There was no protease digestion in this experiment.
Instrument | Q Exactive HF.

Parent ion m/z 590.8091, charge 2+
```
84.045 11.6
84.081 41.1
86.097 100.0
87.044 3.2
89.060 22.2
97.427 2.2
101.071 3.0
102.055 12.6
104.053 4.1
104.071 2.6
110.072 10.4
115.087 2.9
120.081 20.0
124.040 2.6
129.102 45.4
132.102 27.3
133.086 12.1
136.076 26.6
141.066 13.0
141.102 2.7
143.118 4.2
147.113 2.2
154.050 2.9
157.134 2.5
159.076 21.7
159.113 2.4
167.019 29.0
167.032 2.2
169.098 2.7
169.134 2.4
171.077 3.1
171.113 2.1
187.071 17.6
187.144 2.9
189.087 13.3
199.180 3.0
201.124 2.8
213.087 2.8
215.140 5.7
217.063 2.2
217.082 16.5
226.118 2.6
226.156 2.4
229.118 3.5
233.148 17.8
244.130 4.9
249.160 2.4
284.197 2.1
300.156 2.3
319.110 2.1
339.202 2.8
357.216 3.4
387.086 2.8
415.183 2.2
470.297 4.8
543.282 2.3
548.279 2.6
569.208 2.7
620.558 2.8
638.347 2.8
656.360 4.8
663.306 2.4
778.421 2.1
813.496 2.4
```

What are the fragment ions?
132.102 y1+; 233.148 y2+; 638.347 y5+; 187.071 b2+; 300.156 b3+; 415.183 b4+; 543.282 b5+; 656.360 b6+; 215.140 y2-H2O+; 159.076 a2+; 357.216 internal LDK; 470.297 internal LDKI; 84.045 imm E-H2O; 84.081 imm K-NH3; 86.097 imm L/I; 102.055 imm E; 136.076 imm Y

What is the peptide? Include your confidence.
GELDKIYETL, very strong, 99%

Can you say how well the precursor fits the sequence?
+1.1 ppm, based on a calculated m/z of 590.8084.

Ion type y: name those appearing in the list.
y1, y2 and y5.